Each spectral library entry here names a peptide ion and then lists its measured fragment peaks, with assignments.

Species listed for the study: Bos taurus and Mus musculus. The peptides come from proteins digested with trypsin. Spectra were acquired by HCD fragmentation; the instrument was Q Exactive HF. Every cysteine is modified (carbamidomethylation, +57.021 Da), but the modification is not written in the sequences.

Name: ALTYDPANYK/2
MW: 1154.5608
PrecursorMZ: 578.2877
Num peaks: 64
84.045 84
84.081 64 immonium K-NH3
86.097 767 immonium L/I
101.072 92
110.072 77
120.081 106
129.103 113 y1-H2O
130.086 65 y1-NH3
133.043 115
133.061 64
136.076 335 immonium Y
147.113 162 y1
157.098 43
157.134 974 a2
173.129 49
175.119 109
179.049 117
185.093 82 internal-DP-CO
185.128 484 b2
187.108 73
187.144 102 internal-LT-CO
197.129 58 internal-LT-H2O
199.109 45
213.088 80 internal-DP
214.077 116
215.139 134 internal-LT
219.113 63
223.108 58
227.103 89
230.114 359
237.123 406 internal-TY-CO
242.151 41
247.108 58 internal-TY-H2O
249.160 121
250.118 49
265.119 60 internal-TY
266.082 48
268.166 81 b3-H2O
279.099 44 internal-YD
283.141 239 internal-PAN
284.123 191 internal-DPA
286.174 95 b3
310.177 91 y2
317.146 115
318.075 71
339.168 59
380.146 75 internal-TYD
387.170 62
398.168 71 internal-DPAN
403.235 57
407.194 70 y3-NH3
418.210 88
424.220 178 y3
446.206 115 internal-PANY
495.255 88 y4
561.230 60
574.299 48
575.283 78 y5-NH3
581.286 72
592.309 999 y5
707.338 184 y6
811.360 66
870.389 85 y7
971.434 114 y8
Probability correct: 0.99

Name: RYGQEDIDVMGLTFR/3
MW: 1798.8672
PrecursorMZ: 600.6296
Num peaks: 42
136.076 64 immonium Y
141.104 45
173.128 79
175.119 220 y1
187.108 65
201.123 99 internal-DI-CO
209.038 50
215.040 156
229.118 95 internal-DI
231.112 68 internal-TF-H2O
245.076 75 internal-ED
249.124 47 internal-TF
255.171 114
305.158 50 y2-NH3
322.186 75 y2
337.670 64
365.949 46
384.214 58
406.213 65 y3-NH3
423.235 99 y3
455.206 81
473.214 62
491.222 66
505.251 72 b4
519.219 57
536.321 92 y4
537.233 52
576.325 54 y5-NH3
583.388 58
593.340 956 y5
606.299 59 a5
634.292 100 b5
674.334 230
724.383 566 y6
749.323 751 b6
773.406 98
823.445 164 y7
824.458 68
902.443 63
938.471 162 y8
977.432 999 b8
1076.495 145 b9
Probability correct: 0.99